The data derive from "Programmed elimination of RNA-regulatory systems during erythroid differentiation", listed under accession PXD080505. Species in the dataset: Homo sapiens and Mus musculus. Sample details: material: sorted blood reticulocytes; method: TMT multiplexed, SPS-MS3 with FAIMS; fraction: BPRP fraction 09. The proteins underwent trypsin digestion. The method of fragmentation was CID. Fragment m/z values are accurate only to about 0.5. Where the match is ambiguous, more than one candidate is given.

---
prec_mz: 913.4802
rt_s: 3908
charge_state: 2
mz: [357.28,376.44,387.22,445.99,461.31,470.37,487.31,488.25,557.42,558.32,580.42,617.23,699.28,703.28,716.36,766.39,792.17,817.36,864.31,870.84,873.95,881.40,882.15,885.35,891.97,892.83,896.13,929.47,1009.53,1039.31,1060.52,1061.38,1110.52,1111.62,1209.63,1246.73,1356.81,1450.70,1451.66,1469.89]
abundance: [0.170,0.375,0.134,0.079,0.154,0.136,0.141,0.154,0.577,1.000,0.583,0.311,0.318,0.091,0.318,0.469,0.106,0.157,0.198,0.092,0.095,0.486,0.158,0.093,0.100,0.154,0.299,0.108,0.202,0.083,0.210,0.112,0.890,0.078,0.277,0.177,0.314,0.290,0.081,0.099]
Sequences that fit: {"NEILFVTQDGEGFK(+229.16)": 0.99}
Formula: C80[13C]4H129N18[15N]O26 | Error: -0.1 ppm | Matched intensity: 64% | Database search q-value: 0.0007 | Order taken from the database: N1-E2, G10-E11, G12-F13
Labelled peaks:
1110.52 → y8
580.42 → y3
881.40 → y6
766.39 → y5
376.44 → y1
699.28 → b6-NH3
716.36 → b6
1356.81 → y10
617.23 → b5
1450.70 → b13
1209.63 → y9
1060.52 → b9
1009.53 → y7
864.31 → y6-NH3
1246.73 → b11
357.28 → b3
817.36 → b7
470.37 → b4
1061.38 → b9+i
792.17 → y12^2
1469.89 → y11
1451.66 → b13+i
1111.62 → y8+i